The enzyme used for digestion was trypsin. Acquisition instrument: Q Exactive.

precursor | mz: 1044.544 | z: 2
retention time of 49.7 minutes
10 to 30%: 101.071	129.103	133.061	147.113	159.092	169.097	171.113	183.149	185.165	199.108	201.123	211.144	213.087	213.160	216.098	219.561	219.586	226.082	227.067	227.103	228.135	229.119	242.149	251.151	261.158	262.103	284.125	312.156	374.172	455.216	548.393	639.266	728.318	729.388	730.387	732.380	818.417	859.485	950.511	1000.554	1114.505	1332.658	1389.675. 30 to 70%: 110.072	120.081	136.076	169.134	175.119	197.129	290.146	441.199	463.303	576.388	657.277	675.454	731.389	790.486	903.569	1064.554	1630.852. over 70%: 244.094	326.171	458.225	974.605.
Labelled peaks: 133.061 y1 +N | 262.103 y2 +E | 458.225 y4 +PV | 213.160 b2 +VL | 463.303 b4 +LH | 576.388 b5 +L | 675.454 b6 +V | 790.486 b7 +D | 903.569 b8 +I | 974.605 b9 +A | 244.094 y2-H2O | 441.199 y4-NH3 | 185.165 a2 | 548.393 a5 | 312.156 int DPV | 326.171 int PID | 455.216 int PIDE | 657.277 int PIDESD | 110.072 H immonium
Potential peptides: {"VLLHLVDIAPIDESDPVEN": 0.50, "VLLHLVDLAPIDESDPVEN": 0.50}
Leucine and isoleucine cannot be told apart here.
Precursor neutral mass: 2087.073 Da